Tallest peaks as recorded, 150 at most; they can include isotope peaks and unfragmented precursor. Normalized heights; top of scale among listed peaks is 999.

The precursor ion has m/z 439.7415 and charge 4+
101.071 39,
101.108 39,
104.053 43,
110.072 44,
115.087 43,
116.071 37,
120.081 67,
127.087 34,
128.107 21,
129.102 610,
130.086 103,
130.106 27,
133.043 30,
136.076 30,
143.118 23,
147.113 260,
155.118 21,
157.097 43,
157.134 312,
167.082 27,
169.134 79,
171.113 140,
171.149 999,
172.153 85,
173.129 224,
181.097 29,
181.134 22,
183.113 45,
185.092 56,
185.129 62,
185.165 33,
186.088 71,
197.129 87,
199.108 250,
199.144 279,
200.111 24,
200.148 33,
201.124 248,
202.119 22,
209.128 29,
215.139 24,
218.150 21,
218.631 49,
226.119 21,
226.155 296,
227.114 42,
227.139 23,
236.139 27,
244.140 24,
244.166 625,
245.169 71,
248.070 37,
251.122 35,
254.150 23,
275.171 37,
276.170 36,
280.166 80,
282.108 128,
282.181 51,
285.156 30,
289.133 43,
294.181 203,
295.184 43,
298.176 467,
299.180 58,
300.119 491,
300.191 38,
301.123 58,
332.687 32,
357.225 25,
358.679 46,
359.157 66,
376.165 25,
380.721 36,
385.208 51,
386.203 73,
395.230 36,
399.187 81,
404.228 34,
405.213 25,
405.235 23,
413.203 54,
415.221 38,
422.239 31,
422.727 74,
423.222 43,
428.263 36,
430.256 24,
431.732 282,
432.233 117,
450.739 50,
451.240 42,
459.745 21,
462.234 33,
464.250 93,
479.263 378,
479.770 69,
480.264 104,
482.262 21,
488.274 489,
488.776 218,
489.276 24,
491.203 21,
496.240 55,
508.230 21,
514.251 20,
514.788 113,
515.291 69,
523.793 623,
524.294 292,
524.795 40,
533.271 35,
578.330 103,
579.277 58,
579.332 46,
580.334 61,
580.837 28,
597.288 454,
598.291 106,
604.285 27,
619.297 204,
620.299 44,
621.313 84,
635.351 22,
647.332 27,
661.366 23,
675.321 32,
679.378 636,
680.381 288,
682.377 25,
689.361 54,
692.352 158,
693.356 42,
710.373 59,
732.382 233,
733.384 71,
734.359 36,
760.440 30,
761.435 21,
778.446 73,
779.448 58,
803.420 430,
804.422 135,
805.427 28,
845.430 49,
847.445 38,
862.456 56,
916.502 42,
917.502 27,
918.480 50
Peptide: TPVPSDIAISRSC[Carbamidomethyl]KPK
Confidence: almost certain, 99%
Chemical formula: C75H130N22O24S | Calculated mass: 1754.9349 Da | Precursor error: +1.1 ppm | Share of listed intensity explained: 48% | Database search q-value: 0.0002 | From protein: C-1-tetrahydrofolate synthase, cytoplasmic (Mthfd1, Q922D8) | Location: 314-329 | Taxon: Mus musculus
Ion assignments:
147.11	y(1)
244.17	y(2)
862.46	y(7)
431.73	y(7)(2+)
488.27	y(8)(2+)
523.79	y(9)(2+)
580.33	y(10)(2+)
199.11	b(2)
298.18	b(3)
395.23	b(4)
482.26	b(5)
597.29	b(6)
710.37	b(7)
129.10	y(1)-H2O
130.09	y(1)-NH3
226.16	y(2)-H2O
227.14	y(2)-NH3
845.43	y(7)-NH3
422.73	y(7)-H2O(2+)
423.22	y(7)-NH3(2+)
514.79	y(9)-H2O(2+)
181.10	b(2)-H2O
280.17	b(3)-H2O
464.25	b(5)-H2O
579.28	b(6)-H2O
171.11	a(2)
682.38	a(7)
282.11	internal PSD-H2O
300.12	internal PSD
357.23	internal ISR
376.17	internal SC[Carbamidomethyl]K
399.19	internal VPSD
413.20	internal PSDI
428.26	internal AISR
491.20	internal SRSC[Carbamidomethyl]
496.24	internal PVPSD
101.11	imm(K)
133.04	imm(C(cam))
130.11	y(1)-H2O isotope
200.11	b(2) isotope
245.17	y(2) isotope
299.18	b(3) isotope
301.12	internal PSD isotope
432.23	y(7)(2+) isotope
488.78	y(8)(2+) isotope
489.28	y(8)(2+) 2nd isotope
515.29	y(9)-H2O(2+) isotope
524.29	y(9)(2+) isotope
524.80	y(9)(2+) 2nd isotope
580.84	y(10)(2+) isotope
598.29	b(6) isotope
Apparently also in the isolation window: VVTVGQFK (2+), giving b(2) 199.14, y(2) 294.18, b(3) 300.19, y(3) 422.24, y(4) 479.26, y(5) 578.33, y(6) 679.38, y(7) 778.45

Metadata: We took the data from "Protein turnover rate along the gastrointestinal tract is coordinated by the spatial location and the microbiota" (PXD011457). Origin (species): Mus musculus. Sample details: fraction: SAX fraction pH 11. The digest was prepared with trypsin. Fragment ions were generated by HCD.